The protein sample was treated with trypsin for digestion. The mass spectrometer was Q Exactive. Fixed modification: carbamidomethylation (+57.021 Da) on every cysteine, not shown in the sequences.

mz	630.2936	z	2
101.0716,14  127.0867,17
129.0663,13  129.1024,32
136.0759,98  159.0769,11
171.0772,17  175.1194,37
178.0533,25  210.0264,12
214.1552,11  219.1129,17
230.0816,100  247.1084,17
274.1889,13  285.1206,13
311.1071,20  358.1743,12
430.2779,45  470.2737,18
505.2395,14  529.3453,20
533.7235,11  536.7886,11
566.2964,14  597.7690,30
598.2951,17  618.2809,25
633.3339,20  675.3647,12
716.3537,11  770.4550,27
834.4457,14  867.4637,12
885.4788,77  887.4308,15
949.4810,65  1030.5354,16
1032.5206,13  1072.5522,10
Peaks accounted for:
  175.1194 y1 +R
  274.1889 y2 +V
  430.2779 y4 +GV
  529.3453 y5 +V
  834.4457 y8 +GM[Oxidation]T
  949.4810 y9 +D
  311.1071 b2 +YM[Oxidation]
  770.4550 y8-64
  885.4788 y9-64
  1032.5206 y10-64
  247.1084 b2-64
  598.2951 prec-64^2
  136.0759 imm. Y
Suggested sequence: YM[Oxidation]DGM[Oxidation]TVGVVR
How sure: 99%
Not ruled out: n/a
Monoisotopic mass: 1258.5686 Da; Matched intensity: 47%; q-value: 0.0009; Observed mass: 1258.573 Da